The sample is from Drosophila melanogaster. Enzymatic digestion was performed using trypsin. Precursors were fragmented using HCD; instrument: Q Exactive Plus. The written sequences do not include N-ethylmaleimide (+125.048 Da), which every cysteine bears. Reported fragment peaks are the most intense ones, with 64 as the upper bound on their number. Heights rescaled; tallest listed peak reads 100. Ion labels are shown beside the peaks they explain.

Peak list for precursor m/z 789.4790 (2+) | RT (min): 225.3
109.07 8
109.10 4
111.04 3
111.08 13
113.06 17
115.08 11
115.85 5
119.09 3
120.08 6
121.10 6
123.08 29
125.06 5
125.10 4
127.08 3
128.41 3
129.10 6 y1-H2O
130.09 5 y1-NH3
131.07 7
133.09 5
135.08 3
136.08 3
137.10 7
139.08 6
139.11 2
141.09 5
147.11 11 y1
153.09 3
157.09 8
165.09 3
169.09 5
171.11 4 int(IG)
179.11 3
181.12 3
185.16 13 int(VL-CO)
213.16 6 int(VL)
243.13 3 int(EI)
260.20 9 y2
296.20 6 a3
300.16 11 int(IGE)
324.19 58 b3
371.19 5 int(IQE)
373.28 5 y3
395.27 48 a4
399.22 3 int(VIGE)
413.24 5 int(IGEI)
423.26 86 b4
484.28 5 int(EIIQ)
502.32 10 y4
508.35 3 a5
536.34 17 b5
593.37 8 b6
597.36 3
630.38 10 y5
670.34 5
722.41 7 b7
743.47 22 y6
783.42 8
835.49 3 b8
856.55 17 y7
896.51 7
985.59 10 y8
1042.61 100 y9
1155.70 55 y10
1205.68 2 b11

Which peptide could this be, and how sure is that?
[Gln->pyro-Glu]-QVLVIGEIIQELLK, probability 99%

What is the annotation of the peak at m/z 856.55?
The annotation at m/z 856.55 is y7, which stands for the last 7 residues (IIQELLK), charge 1+.

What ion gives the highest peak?
m/z 1042.61, ion y9, the last 9 residues (GEIIQELLK), charge 1+.